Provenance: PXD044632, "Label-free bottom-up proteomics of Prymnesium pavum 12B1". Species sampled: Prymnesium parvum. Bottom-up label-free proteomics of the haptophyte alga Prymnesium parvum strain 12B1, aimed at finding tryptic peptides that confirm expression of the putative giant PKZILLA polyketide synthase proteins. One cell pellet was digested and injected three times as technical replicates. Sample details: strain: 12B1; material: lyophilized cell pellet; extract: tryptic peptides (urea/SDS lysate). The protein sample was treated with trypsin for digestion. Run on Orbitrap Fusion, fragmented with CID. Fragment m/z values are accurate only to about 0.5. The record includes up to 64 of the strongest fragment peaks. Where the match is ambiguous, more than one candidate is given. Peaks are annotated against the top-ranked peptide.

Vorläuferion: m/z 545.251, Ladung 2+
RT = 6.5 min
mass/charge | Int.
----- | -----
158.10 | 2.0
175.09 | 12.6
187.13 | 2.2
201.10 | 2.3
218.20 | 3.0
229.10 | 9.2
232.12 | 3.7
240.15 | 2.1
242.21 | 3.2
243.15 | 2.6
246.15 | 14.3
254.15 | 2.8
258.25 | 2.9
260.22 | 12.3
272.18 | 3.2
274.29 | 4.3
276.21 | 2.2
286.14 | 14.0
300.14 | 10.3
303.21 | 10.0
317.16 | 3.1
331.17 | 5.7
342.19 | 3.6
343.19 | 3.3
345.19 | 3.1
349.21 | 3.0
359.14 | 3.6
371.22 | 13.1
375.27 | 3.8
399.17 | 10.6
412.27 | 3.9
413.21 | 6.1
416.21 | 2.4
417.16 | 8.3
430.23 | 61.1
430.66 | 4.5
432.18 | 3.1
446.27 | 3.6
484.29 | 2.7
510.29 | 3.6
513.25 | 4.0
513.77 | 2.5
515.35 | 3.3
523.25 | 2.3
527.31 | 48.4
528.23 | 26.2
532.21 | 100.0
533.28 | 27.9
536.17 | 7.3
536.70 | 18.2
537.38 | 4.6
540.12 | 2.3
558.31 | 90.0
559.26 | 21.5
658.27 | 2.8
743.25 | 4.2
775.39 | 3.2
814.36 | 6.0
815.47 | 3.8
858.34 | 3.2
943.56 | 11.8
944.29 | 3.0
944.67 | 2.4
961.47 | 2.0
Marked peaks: a2 (260.22), y2 (276.21), b3-H2O (399.17), b3 (417.16), b4 (532.21), b4 M+1 (533.28), y5 (558.31), y5 M+1 (559.26), b6 (743.25), b7 (814.36), b7 M+1 (815.47), b8 (943.56)
Rank 1: RMEDPNAEK (very likely)
Mods: none; Formula: C43H72N14O17S; Bond coverage: 5 of 8; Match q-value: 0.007; Taxon: Prymnesium parvum; Measured neutral mass: 1088.487 Da; Residues the ladder does not order: R1-E3, P5-N6